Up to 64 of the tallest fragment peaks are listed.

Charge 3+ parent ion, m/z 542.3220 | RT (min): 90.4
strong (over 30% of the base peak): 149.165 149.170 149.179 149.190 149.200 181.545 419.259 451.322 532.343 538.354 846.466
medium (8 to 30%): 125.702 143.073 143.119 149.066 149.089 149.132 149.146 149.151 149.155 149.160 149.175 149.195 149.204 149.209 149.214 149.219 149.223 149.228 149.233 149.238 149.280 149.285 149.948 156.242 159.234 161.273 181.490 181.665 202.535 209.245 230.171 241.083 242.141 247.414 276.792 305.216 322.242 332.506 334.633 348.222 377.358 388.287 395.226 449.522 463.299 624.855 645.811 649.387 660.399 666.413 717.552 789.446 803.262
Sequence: (tmtpro)-NLQEGLQSK(tmtpro) (almost certain, 99%)
PTMs: a TMTpro tag on the N-terminus and a TMTpro tag on K9
Molecular formula: C58[13C]14H123N15[15N]4O22
Calculated mass: 1623.9441 Da
Share of listed intensity explained: 32%
Cleavages seen: 8 of 8
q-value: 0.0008
Protein: Protein TANC1 (Tanc1, Q0VGY8)
Order not shown by the fragments: none
Labelled peaks: 305.216 (tag ion), 419.259 (b1), 451.322 (y1), 532.343 (b2), 538.354 (y2), 649.387 (y3-NH3), 660.399 (b3), 666.413 (y3), 789.446 (b4), 846.466 (b5)

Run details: The sample is from Mus musculus. Enzyme used for proteolysis: trypsin. Which instrument? Orbitrap Fusion.